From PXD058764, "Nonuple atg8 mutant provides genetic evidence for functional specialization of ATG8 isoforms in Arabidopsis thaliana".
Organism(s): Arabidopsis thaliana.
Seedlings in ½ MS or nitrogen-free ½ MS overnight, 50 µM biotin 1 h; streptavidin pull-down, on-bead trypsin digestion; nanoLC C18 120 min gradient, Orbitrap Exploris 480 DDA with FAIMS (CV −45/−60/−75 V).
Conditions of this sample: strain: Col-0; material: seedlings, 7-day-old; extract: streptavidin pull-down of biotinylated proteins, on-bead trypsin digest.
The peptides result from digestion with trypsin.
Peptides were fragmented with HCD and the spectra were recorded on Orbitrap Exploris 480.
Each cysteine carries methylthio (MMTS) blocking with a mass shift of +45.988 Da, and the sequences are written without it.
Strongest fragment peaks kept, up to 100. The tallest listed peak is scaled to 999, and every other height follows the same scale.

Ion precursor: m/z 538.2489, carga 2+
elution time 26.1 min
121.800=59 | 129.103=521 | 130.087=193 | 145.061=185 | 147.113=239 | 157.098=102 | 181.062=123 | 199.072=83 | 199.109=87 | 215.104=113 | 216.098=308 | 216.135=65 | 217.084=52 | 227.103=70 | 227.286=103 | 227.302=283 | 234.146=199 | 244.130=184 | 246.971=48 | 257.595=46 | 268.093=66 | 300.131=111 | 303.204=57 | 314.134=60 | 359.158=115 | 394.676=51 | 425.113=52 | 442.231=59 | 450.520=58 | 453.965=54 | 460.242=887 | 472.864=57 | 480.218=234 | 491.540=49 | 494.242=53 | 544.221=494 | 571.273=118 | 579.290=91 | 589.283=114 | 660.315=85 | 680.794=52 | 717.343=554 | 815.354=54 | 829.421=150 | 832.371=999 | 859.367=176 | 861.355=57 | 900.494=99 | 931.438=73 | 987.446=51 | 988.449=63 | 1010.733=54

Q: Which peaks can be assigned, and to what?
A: y1 147.113 | y2 234.146 | y4 460.242 | y5 589.283 | y6 660.315 | y7 717.343 | y8 832.371 | y9 931.438 | b2 145.061 | b3 244.130 | b4 359.158 | y1-H2O 129.103 | y1-NH3 130.087 | y4-H2O 442.231 | y5-H2O 571.273 | a3 216.135 | int GV 157.098 | int ES-H2O 199.072 | int EP-CO 199.109 | int VD 215.104 | int ES 217.084 | int EP 227.103 | int PES 314.134

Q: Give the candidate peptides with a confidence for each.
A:
* SGVDGAEPESK: firm